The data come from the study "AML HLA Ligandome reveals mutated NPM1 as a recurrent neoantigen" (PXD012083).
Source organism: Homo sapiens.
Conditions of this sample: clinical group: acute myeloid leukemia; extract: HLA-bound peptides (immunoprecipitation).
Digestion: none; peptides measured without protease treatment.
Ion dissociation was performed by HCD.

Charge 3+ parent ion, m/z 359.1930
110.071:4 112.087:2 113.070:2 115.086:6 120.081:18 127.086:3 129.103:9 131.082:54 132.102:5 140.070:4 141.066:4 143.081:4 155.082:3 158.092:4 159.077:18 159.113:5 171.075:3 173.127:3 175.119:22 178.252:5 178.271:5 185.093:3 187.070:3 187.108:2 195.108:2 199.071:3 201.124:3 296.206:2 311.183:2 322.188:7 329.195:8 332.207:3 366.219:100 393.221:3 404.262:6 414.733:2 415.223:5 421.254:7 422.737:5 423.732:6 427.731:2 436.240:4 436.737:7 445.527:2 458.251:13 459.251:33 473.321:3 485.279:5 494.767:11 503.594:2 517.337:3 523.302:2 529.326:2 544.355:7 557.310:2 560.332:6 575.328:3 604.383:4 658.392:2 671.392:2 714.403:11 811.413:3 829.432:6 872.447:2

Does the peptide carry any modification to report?
No, nothing to report.

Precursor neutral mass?
Evaluating 3 × (m/z − 1.00728) gives 1074.557 Da.

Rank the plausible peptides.
SAADGPRVFR
How sure: confident, 99%

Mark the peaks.
366.219 (y(6)^2+), 131.082 (a(2)), 459.251 (y(8)^2+), 175.119 (y(1)), 159.077 (b(2)), 120.081 (F immonium), 494.767 (y(9)^2+), 714.403 (y(6)-17), 329.195 (y(5)-17^2+), 322.188 (y(2)), 421.254 (y(3)), 423.732 (y(7)^2+), 115.086 (int. AA-28), 829.432 (y(7)-17), 560.332 (y(4)-17), 415.223 (y(7)-17^2+), 158.092 (y(1)-17), 143.081 (int. AA), 141.066 (b(2)-18), 187.070 (int. AD), 155.082 (int. GP), 127.086 (int. GP-28), 311.183 (int. GPR), 112.087 (R-17 immonium)

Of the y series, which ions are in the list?
y1, y2, y3, y6, y7, y8 and y9.

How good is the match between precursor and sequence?
Calc. m/z 359.1930, error +0.1 ppm.

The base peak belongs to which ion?
That peak, m/z 366.219, is y(6)^2+: the last 6 residues (GPRVFR), charge 2+.

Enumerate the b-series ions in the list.
b2.